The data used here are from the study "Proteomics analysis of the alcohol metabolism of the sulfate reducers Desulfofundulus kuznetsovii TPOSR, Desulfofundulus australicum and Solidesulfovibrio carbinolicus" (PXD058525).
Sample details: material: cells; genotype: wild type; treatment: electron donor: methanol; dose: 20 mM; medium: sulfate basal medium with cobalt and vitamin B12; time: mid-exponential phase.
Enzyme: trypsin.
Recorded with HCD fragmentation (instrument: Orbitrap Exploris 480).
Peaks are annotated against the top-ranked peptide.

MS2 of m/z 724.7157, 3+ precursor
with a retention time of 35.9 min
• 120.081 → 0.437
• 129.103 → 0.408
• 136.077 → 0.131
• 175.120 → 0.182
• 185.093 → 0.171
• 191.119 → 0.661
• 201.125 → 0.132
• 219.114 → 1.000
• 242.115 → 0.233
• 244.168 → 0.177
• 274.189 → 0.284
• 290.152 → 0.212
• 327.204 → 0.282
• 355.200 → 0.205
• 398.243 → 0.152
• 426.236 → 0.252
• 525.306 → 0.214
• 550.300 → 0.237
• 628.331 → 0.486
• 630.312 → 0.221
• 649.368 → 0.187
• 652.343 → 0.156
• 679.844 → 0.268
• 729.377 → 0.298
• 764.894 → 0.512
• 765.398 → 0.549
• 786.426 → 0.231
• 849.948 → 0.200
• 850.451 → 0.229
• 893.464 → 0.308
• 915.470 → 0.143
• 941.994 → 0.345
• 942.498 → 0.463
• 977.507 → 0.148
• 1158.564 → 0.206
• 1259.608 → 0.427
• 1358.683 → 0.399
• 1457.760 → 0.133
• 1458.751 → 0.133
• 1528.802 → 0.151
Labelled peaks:
m/z 120.081: imm(F)
m/z 175.120: y1+
m/z 185.093: internal PS
m/z 191.119: a2+
m/z 201.125: internal VT
m/z 219.114: b2+
m/z 242.115: internal PSG
m/z 274.189: y2+
m/z 290.152: b3+
m/z 355.200: internal PSGI
m/z 426.236: internal PSGIA
m/z 525.306: internal PSGIAV
m/z 550.300: y4+
m/z 628.331: y17+++
m/z 630.312: y10++
m/z 649.368: y5+
m/z 679.844: y11++
m/z 729.377: y12++
m/z 764.894: y13++
m/z 765.398: y13++ iso1
m/z 786.426: y6+
m/z 849.948: y15++
m/z 850.451: y15++ iso1
m/z 893.464: y16++
m/z 915.470: y7+
m/z 941.994: y17++
m/z 942.498: y17++ iso1
m/z 977.507: y18++
m/z 1158.564: y9+
m/z 1259.608: y10+
m/z 1358.683: y11+
m/z 1457.760: y12+
m/z 1458.751: y12+ iso1
m/z 1528.802: y13+
Possible sequences:
  AFAPSGIAVVTNEEHVFEVR - 99%
PTMs: none; Elemental formula: C98H150N26O30; Monoisotopic mass: 2171.1011 Da; Mass error: +11.1 ppm; Intensity explained: 89%; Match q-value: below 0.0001; From protein: mannose-1-phosphate guanylyltransferase (C3Y92_08215, A0A4P6HK04); Location: 58-77; Observed mass: 2171.125 Da